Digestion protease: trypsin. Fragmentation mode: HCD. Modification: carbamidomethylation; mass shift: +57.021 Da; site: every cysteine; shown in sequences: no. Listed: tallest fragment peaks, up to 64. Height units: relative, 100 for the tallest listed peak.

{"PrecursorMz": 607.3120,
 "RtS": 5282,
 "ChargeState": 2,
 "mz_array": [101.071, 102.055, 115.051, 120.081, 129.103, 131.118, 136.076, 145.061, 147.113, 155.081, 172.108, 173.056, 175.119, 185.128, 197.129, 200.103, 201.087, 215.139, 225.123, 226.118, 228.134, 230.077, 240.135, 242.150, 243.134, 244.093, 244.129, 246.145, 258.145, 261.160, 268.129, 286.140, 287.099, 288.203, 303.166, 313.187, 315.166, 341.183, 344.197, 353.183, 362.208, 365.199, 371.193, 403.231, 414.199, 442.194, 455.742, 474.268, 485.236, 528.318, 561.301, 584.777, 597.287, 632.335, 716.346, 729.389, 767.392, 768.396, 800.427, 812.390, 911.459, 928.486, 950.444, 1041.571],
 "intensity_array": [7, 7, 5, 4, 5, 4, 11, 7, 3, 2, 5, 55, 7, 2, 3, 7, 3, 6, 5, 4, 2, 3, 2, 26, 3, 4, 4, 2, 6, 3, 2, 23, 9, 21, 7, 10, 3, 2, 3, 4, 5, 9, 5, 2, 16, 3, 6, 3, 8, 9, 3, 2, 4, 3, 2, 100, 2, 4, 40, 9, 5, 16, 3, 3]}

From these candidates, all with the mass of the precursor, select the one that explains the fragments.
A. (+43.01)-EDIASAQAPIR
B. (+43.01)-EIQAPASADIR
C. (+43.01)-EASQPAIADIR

B, sequence (+43.01)-EIQAPASADIR.

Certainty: 99%
Peak labels: 101.071: imm Q, 102.055: imm E, 145.061: a1, 172.108: internal QA-CO, 173.056: b1, 175.119: y1, 200.103: internal QA, 240.135: internal APA, 242.150: internal IQ, 258.145: a2, 268.129: b2-H2O, 286.140: b2, 288.203: y2, 313.187: internal IQA, 365.199: y7++, 403.231: y3, 414.199: b3, 442.194: internal PASAD, 455.742: y9-H2O++, 474.268: y4, 485.236: b4, 561.301: y5, 632.335: y6, 729.389: y7, 800.427: y8, 911.459: y9-NH3, 928.486: y9, 1041.571: y10